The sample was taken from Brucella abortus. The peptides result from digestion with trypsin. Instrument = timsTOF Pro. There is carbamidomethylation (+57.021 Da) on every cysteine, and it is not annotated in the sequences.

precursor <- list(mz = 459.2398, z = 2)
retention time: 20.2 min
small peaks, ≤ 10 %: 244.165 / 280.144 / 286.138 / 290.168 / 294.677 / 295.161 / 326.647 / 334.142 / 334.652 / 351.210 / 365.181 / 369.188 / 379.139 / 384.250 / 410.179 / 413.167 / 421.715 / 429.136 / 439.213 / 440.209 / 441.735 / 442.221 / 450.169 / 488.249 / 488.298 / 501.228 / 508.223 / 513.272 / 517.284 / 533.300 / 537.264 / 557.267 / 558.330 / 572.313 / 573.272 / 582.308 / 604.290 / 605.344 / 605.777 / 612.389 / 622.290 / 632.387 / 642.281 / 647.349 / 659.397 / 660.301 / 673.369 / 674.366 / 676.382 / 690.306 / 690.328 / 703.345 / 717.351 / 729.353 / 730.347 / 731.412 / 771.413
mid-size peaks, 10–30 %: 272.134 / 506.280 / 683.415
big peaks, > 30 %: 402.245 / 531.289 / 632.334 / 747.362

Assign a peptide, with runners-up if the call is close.
  GLDTELGGR - 98%

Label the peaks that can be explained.
272.134 → y3-NH3
286.138 → b3
365.181 → y7-H2O++
402.245 → y4
513.272 → y5-H2O
531.289 → y5
632.334 → y6
729.353 → y7-H2O
747.362 → y7

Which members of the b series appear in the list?
b3.

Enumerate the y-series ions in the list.
y4, y5, y6 and y7.

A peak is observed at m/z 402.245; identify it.
The annotation at m/z 402.245 is y4, which stands for the last 4 residues (LGGR), charge 1+.